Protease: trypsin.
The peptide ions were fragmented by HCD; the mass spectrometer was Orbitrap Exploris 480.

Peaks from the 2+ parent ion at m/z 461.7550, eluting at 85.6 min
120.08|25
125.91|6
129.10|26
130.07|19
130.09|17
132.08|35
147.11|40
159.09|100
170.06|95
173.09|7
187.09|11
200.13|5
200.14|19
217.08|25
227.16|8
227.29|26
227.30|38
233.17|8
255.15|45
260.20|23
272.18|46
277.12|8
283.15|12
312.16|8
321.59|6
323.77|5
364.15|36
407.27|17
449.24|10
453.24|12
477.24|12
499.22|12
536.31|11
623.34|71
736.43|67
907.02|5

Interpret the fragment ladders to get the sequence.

The 2+ precursor ion, m/z 461.7550, has neutral mass 921.495 Da.

y series (read from the C-terminus; start 19.018, water plus a proton):
y1 147.11: +128.09 = K
y2 260.20: +113.09 = L/I
y3 407.27: +147.07 = F
y4 536.31: +129.04 = E
y5 623.34: +87.03 = S
y6 736.43: +113.09 = L/I
Final y -> MH+: 186.07 = W

Result: WLSEFLK, 921.496 Da (calculated). The masses do not tell L from I, so that choice is not read from the ladders.

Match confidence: very strong, 99%
Marked peaks: 120.08: immonium F | 129.10: y1-H2O | 130.09: y1-NH3 | 147.11: y1 | 159.09: immonium W | 217.08: internal SE | 260.20: y2 | 272.18: a2 | 277.12: internal EF | 364.15: internal SEF | 407.27: y3 | 453.24: prec-NH3(2+) | 477.24: internal LSEF | 536.31: y4 | 623.34: y5 | 736.43: y6